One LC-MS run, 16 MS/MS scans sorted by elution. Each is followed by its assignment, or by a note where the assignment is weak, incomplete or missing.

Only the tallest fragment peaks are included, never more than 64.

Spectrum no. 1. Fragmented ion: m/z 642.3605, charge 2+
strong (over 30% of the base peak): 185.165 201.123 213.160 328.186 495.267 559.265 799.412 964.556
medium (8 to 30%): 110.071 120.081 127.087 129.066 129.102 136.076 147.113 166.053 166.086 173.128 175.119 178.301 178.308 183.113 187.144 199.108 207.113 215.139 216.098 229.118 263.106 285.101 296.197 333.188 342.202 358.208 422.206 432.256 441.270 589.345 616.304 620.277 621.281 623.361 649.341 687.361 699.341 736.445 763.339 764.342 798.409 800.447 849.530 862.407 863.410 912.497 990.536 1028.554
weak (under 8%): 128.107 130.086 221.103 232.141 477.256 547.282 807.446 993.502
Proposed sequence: VIDLIK(carb)HM(ox)QK [speculative, 25%] or (carb)-VIDLIKHM(ox)QK [speculative, 10%]
Same sequence; the site is what is uncertain.
Labelled peaks under the best match: 110.07 [immonium H], 129.10 [y1-H2O], 130.09 [y1-NH3], 147.11 [y1], 185.17 [a2], 213.16 [b2], 328.19 [b3], 342.20 [int IDL], 358.21 [y3-CH4SO], 422.21 [y3], 441.27 [b4], 495.27 [y4-CH4SO], 559.27 [y4]

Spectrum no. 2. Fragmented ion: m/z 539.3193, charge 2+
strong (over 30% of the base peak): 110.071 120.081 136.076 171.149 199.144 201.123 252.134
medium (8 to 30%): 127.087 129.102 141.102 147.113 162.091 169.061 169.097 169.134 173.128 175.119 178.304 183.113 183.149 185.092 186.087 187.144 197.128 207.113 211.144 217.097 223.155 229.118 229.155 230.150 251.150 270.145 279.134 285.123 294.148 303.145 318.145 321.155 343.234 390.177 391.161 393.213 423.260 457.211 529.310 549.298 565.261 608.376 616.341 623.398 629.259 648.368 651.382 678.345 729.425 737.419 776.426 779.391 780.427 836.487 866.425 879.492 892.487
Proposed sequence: VVVEGK(carb)YIK [fair, 75%]
Labelled peaks: 129.10 [y1-H2O], 136.08 [immonium Y], 147.11 [y1], 171.15 [a2], 199.14 [b2], 423.26 [y3], 651.38 [y5], 780.43 [y6], 879.49 [y7]

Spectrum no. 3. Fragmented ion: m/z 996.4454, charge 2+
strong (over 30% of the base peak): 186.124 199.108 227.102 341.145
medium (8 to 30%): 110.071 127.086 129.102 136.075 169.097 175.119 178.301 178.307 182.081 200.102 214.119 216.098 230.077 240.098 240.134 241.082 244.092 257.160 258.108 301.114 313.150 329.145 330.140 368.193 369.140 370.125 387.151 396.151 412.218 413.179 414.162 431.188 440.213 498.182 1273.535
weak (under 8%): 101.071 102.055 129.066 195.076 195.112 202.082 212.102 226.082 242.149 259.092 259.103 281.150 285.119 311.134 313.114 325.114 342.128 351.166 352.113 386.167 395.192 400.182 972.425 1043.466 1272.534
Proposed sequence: KQEEEQEAAGGDVPENVY [good, 90%]
Precursor error: +0.3 ppm | Explained intensity: 11% | Order not shown by the fragments: K1-Q2, E3-A8, G10-D12, V13-E15
Labelled peaks: 101.07 [immonium Q], 102.06 [immonium E], 136.08 [immonium Y], 182.08 [y1], 240.13 [b2-NH3], 257.16 [b2], 281.15 [y2], 368.19 [b3-H2O], 395.19 [y3], 972.43 [b8], 1043.47 [b9], 1272.53 [b12]

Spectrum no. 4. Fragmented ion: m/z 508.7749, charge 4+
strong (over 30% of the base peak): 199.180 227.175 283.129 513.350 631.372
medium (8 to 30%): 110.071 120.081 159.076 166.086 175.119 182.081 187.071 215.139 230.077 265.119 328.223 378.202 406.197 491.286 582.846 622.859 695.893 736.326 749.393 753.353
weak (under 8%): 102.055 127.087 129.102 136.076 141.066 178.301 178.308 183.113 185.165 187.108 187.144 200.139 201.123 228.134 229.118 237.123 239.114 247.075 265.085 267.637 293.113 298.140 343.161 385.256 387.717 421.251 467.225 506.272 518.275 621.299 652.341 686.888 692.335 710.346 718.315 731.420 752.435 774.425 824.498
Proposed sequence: DALDNIEPPSRPVDKPLR [firm, 99%]
Precursor error: -2.2 ppm | Explained intensity: 29% | Order not shown by the fragments: D1-A2, L3-N5, P9-R11, P12-D14, P16-L17
Labelled peaks: 102.06 [immonium E], 159.08 [a2], 175.12 [y1], 187.07 [b2], 343.16 [int LDN], 385.26 [y3], 421.25 [y11³⁺], 513.35 [y4], 582.85 [y10²⁺], 622.86 [y11-NH3²⁺], 631.37 [y11²⁺], 652.34 [int PSRPVD], 686.89 [y12-H2O²⁺], 695.89 [y12²⁺], 752.44 [y13²⁺], 824.50 [y7]

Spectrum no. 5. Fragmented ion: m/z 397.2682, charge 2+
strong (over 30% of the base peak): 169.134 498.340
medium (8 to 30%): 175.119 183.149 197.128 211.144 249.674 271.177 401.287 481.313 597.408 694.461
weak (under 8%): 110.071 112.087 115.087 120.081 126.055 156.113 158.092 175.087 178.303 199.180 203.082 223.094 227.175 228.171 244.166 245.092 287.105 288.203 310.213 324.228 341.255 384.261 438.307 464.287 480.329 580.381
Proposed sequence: VPVPLLR [firm, 99%]
Precursor error: -0.4 ppm | Explained intensity: 92% | Order not shown by the fragments: none
Labelled peaks: 112.09 [immonium R-NH3], 158.09 [y1-NH3], 169.13 [a2], 175.12 [y1], 183.15 [int PL-CO], 197.13 [b2], 199.18 [int LL-CO], 211.14 [int PL], 227.18 [int LL], 249.67 [y4²⁺], 271.18 [y2-NH3], 288.20 [y2], 310.21 [int VPL], 324.23 [int PLL], 384.26 [y3-NH3], 401.29 [y3], 480.33 [y4-H2O], 481.31 [y4-NH3], 498.34 [y4], 580.38 [y5-NH3], 597.41 [y5], 694.46 [y6]

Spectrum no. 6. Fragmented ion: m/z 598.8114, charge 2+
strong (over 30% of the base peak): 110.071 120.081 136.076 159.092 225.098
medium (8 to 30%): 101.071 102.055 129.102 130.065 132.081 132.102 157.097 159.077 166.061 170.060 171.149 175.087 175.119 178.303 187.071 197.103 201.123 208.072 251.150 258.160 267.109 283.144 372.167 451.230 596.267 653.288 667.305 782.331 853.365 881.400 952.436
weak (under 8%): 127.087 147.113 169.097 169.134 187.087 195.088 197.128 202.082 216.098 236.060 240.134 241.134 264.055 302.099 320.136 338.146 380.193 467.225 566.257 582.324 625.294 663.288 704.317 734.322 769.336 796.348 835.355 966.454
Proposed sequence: VGETDLHEALL [fair, 70%]
Labelled peaks: 102.06 [immonium E], 110.07 [immonium H], 129.10 [a2], 132.10 [y1], 157.10 [b2], 582.32 [y5], 881.40 [b8], 952.44 [b9]

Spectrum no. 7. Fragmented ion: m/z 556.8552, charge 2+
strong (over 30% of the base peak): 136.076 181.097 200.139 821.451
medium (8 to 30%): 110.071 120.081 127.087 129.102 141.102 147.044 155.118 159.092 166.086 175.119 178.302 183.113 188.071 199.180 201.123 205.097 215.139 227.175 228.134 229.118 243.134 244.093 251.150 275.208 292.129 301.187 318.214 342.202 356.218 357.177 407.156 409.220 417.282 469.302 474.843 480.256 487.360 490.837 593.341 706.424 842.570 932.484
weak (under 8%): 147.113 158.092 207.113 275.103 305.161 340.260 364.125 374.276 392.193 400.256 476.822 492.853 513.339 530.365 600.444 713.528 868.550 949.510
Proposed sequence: NIELILVK(carb)K [fair, 70%]
Labelled peaks: 129.10 [y1-H2O], 147.11 [y1], 200.14 [a2], 228.13 [b2], 301.19 [y2-NH3], 318.21 [y2], 340.26 [int LIL], 356.22 [int IEL], 357.18 [b3], 400.26 [y3-NH3], 417.28 [y3], 469.30 [int IELI], 513.34 [y4-NH3], 530.37 [y4], 868.55 [y7-NH3]

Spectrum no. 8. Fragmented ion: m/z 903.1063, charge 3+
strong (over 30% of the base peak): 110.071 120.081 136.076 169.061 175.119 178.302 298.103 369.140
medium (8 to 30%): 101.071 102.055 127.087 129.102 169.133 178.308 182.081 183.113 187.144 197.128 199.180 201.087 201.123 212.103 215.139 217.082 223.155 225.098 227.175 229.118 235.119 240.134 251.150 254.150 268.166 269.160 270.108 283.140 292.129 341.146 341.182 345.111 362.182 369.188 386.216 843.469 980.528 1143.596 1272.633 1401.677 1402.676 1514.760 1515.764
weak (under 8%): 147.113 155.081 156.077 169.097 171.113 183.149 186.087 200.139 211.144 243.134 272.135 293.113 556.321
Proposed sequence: AN(-nh3)EALTSGSELHLEEYHSSLGLPNR [fair, 70%]
Labelled peaks: 102.06 [immonium E], 110.07 [immonium H], 136.08 [immonium Y], 169.06 [b2], 171.11 [int LG], 175.12 [y1], 183.11 [int SL-H2O], 183.15 [int LP-CO], 187.14 [int LT-CO], 197.13 [int LT-H2O], 201.09 [int EA], 201.12 [int SL], 211.14 [int LP], 212.10 [int PN], 215.14 [int LT], 217.08 [int SE], 223.16 [int LH-CO], 225.10 [int HS], 243.13 [int EL], 251.15 [int LH], 268.17 [int GLP], 270.11 [a3], 272.14 [y2-NH3], 293.11 [int EY], 298.10 [b3], 341.15 [a4], 369.14 [b4], 369.19 [y3-NH3], 386.22 [y3], 556.32 [y5], 843.47 [y8], 980.53 [y9], 1143.60 [y10], 1272.63 [y11], 1401.68 [y12], 1402.68 [y12 iso1], 1514.76 [y13], 1515.76 [y13 iso1]

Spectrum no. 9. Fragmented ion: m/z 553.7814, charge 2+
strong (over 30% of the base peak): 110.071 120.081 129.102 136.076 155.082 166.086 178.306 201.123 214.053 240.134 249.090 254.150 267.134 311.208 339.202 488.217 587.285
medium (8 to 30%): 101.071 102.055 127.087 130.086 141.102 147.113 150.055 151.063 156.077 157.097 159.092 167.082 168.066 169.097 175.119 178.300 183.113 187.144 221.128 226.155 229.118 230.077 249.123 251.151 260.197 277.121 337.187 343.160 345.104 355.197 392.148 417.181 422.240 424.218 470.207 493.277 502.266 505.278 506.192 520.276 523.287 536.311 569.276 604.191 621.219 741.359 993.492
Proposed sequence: TM(ox)PAAVPGVTF [firm, 99%]
Precursor error: +0.4 ppm | Explained intensity: 44% | Order not shown by the fragments: T1-M2, P3-A4, P7-G8
Labelled peaks: 120.08 [immonium F], 166.09 [y1], 240.13 [int PAA], 249.09 [b2], 249.12 [y2-H2O], 254.15 [int VPG], 267.13 [y2], 339.20 [int PAAV], 355.20 [int PGVT], 417.18 [b4], 424.22 [b5-CH4SO], 470.21 [b5-H2O], 488.22 [b5], 493.28 [int PAAVPG], 502.27 [y5-H2O], 520.28 [y5], 523.29 [b6-CH4SO], 569.28 [b6-H2O], 587.29 [b6], 741.36 [b8]

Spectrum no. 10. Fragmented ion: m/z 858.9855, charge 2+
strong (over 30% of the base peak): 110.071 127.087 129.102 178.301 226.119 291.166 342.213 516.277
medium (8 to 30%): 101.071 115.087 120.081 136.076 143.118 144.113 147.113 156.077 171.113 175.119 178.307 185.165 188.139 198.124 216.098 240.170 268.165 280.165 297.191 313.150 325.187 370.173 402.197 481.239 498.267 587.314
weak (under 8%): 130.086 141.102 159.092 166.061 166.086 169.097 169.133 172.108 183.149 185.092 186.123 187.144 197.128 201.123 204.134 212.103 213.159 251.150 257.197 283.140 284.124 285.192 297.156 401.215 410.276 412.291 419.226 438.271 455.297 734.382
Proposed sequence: GLK(carb)LVLNTTFAPQSGK [good, 90%]
Precursor error: -0.3 ppm | Explained intensity: 48% | Order not shown by the fragments: G1-L2, V5-T9
Labelled peaks: 101.07 [immonium Q], 120.08 [immonium F], 129.10 [y1-H2O], 130.09 [y1-NH3], 143.12 [a2], 147.11 [y1], 171.11 [b2], 186.12 [y2-H2O], 204.13 [y2], 291.17 [y3], 297.16 [int APQ], 313.15 [int PQS], 325.19 [b3-NH3], 342.21 [b3], 370.17 [int PQSG], 401.22 [y4-H2O], 402.20 [y4-NH3], 419.23 [y4], 438.27 [b4-NH3], 455.30 [b4], 498.27 [y5-H2O], 516.28 [y5], 587.31 [y6], 734.38 [y7]

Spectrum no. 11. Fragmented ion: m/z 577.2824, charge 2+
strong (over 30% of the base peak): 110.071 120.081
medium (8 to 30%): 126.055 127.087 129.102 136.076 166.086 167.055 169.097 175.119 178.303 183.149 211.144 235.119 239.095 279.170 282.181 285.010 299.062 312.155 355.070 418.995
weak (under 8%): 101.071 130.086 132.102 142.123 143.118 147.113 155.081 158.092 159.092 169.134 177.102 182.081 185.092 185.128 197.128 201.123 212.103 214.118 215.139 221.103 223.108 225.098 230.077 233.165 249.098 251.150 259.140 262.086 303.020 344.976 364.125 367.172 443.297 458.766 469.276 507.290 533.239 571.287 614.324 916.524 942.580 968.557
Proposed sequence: TAM(ox)NVNDIFL [tentative, 55%]
Labelled peaks: 120.08 [immonium F], 132.10 [y1], 155.08 [b2-H2O], 279.17 [y2], 507.29 [y4], 533.24 [b5]

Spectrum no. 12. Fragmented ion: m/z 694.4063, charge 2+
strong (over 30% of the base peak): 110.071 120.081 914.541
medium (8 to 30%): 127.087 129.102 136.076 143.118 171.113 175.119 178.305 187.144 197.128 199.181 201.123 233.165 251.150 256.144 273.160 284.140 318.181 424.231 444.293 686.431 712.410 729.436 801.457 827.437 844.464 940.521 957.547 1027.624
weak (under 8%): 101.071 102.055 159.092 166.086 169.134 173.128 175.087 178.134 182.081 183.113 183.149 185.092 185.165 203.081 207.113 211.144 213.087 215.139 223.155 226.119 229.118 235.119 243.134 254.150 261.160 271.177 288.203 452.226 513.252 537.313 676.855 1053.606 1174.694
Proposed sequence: GLFIIDNK(carb)GVLR [good, 85%]
Precursor error: -0.2 ppm | Explained intensity: 38% | Order not shown by the fragments: G1-L2, N7-K8, G9-V10
Labelled peaks: 120.08 [immonium F], 143.12 [a2], 171.11 [b2], 175.12 [y1], 271.18 [y2-NH3], 288.20 [y2], 318.18 [b3], 444.29 [y4], 712.41 [y6-NH3], 729.44 [y6], 827.44 [y7-NH3], 844.46 [y7], 940.52 [y8-NH3], 957.55 [y8], 1053.61 [y9-NH3]

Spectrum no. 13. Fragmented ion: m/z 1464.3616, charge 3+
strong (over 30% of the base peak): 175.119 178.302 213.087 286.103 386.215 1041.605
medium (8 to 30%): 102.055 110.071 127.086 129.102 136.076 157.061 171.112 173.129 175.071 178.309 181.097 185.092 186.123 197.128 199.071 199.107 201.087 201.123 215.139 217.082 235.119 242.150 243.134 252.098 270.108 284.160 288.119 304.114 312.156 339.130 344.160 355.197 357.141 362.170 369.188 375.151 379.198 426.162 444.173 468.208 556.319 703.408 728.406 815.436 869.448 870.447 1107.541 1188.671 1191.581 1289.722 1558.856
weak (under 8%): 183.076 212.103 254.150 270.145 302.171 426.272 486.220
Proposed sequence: KSSEASITVPDVPTYKTLTEMTEASQN(deam)LEMYESATGIPNR at M+1 [speculative, 35%] or KSSEASITVPDVPTYKTLTEMTEASQNLEMYESATGIPNR at M+2 [speculative, 10%] or KSSEASITVPDVPTYKTLTEMTEASQ(deam)NLEMYESATGIPNR at M+1 [speculative, 10%]
The extra dalton could be deamidation or an isotope peak.
Labelled peaks under the best match: 102.06 [immonium E], 136.08 [immonium Y], 175.12 [y1], 199.11 [b2-NH3], 369.19 [y3-NH3], 386.22 [y3], 486.22 [b5-NH3], 556.32 [y5], 728.41 [y7], 815.44 [y8], 1107.54 [y10]

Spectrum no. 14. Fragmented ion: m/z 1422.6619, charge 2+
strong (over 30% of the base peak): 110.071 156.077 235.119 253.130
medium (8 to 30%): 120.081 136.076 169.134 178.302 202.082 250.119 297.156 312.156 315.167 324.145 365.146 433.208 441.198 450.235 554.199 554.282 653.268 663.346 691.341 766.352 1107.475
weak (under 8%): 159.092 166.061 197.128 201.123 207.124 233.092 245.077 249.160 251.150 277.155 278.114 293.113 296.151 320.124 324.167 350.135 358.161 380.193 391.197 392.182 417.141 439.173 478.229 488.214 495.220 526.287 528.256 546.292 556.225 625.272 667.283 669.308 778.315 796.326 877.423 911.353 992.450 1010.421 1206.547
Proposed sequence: LSNYLDPVDELHWDDVIYEGFAPH [tentative, 55%]
Labelled peaks: 110.07 [immonium H], 120.08 [immonium F], 136.08 [immonium Y], 156.08 [y1], 159.09 [immonium W], 201.12 [b2], 235.12 [y2-H2O], 253.13 [y2], 297.16 [b3-H2O], 312.16 [int DPV], 315.17 [b3], 324.17 [y3], 350.14 [int YEG], 358.16 [int DEL], 365.15 [int SNY], 380.19 [int ELH], 391.20 [int NYL], 392.18 [int YLD], 417.14 [int WDD], 439.17 [int HWD], 441.20 [int PVDE], 450.24 [a4], 478.23 [b4], 495.22 [int DELH], 528.26 [y5], 554.20 [int HWDD], 554.28 [int PVDEL], 691.34 [int PVDELH]

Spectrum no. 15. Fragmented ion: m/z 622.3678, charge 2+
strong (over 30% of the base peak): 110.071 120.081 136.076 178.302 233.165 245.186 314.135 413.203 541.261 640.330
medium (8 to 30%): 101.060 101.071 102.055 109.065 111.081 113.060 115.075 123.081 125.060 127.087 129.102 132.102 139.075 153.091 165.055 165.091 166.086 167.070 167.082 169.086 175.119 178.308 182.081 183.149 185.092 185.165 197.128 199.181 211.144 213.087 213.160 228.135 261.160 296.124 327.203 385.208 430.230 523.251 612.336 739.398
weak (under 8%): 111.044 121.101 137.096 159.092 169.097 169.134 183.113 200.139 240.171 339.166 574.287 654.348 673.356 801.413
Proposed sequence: FLPSEVQVVLL [good, 85%]
Precursor error: -1.1 ppm | Explained intensity: 45% | Order not shown by the fragments: F1-L2, P3-E5
Labelled peaks: 101.07 [immonium Q], 102.06 [immonium E], 120.08 [immonium F], 132.10 [y1], 233.17 [a2], 245.19 [y2], 261.16 [b2], 296.12 [int PSE-H2O], 314.14 [int PSE], 327.20 [int VQV], 413.20 [int PSEV], 541.26 [int PSEVQ], 574.29 [b5], 640.33 [int PSEVQV], 673.36 [b6], 801.41 [b7]

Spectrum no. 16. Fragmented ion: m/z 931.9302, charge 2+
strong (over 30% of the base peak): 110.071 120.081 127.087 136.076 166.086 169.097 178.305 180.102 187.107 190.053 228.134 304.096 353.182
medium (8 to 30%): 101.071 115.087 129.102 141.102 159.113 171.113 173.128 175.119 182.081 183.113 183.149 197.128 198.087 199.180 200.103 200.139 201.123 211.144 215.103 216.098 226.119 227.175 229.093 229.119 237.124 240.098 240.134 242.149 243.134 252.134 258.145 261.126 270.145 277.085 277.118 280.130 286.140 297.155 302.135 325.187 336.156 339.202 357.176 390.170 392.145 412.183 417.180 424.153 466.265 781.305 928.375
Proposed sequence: IM(ox)EFEDFVQSVDVAAF [fair, 75%]
Labelled peaks: 101.07 [immonium Q], 120.08 [immonium F], 166.09 [y1], 197.13 [b2-CH4SO], 237.12 [y2], 261.13 [b2], 390.17 [b3], 781.31 [b6], 928.38 [b7]

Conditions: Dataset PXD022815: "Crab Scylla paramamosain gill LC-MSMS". Organism of origin: Scylla paramamosain. Cleaved with trypsin. The measurements used Orbitrap Fusion Lumos as the mass spectrometer and HCD for fragmentation.